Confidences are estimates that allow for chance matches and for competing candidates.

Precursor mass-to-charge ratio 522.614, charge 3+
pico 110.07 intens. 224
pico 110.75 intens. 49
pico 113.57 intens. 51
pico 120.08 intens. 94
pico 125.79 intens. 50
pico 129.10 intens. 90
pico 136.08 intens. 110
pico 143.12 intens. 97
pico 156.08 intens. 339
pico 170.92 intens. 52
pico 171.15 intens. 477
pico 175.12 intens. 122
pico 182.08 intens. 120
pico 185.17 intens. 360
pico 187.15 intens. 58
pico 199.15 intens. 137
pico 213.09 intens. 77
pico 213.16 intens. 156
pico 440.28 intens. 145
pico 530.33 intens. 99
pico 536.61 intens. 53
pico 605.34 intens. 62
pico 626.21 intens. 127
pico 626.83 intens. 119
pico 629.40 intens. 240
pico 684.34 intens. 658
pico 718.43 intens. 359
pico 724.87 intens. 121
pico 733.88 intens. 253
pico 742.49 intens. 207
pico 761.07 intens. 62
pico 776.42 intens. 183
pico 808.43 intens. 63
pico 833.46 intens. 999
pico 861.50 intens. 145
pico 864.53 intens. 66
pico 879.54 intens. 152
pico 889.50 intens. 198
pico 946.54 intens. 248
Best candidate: VVDDEEHIVELIR (99%)
Modifications: none | Chemical formula: C68H112N18O24 | Share of listed intensity explained: 48% | Cleavages seen: 8 of 12 | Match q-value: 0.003 | Precursor neutral mass: 1564.820 Da | Specificity: one end was not made by the enzyme | Residues whose order the peaks leave open: D4-E6, E10-I12
Peak labels:
mz,ion
175.12,y1
530.33,y4
629.40,y5
742.49,y6
879.54,y7
440.28,y7^2
626.83,y10^2
684.34,y11^2
733.88,y12^2
199.15,b2
724.87,y12-H2O^2
171.15,a2
185.17,internal IV-CO
213.16,internal IV
110.07,Imm-H

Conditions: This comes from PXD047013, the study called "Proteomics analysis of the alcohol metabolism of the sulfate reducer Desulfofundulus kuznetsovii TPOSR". Source species: Desulfofundulus sp. TPOSR. Sample details: strain: TPOSR (DSM 110707); genome: GCF_011393055.1; material: cells; treatment: methanol (20 mM) as electron donor; time: mid-exponential phase. The digest was prepared with trypsin. Mass spectrometer: Orbitrap Exploris 480. Fragmentation method: HCD.